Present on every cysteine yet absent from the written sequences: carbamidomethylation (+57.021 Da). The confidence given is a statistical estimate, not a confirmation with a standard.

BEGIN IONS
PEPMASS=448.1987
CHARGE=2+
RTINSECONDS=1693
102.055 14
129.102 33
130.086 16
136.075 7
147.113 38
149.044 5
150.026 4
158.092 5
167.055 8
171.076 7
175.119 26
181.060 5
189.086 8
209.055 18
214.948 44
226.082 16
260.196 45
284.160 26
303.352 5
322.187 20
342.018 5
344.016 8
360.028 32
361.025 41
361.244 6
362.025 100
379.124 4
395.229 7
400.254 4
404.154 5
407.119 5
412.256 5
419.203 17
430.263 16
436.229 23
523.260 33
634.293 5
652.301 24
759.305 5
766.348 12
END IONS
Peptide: ENESNFR (confident, 99%)
PTMs: none | Elemental formula: C36H54N12O15 | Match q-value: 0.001 | Source protein: Extracellular solute-binding protein, family 3 (NAMH_0588, B9L8P6) | Protein positions: 217-223 | Neutral mass: 894.383 Da
Fragment ions:
ion	m/z
a1	102.055
y1-NH3	158.092
y1	175.119
b2-H2O	226.082
y2	322.187
y3-NH3	419.203
y3	436.229
y4	523.260
y5-H2O	634.293
y5	652.301
y6	766.348

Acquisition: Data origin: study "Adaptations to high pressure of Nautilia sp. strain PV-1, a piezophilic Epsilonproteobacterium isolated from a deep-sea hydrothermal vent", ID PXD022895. The sample is from Nautilia sp. PV-1. Recorded for this sample: strain: PV-1; material: cells; genome: NZ_CP026530. The digestion used trypsin. Instrument | Q Exactive HF.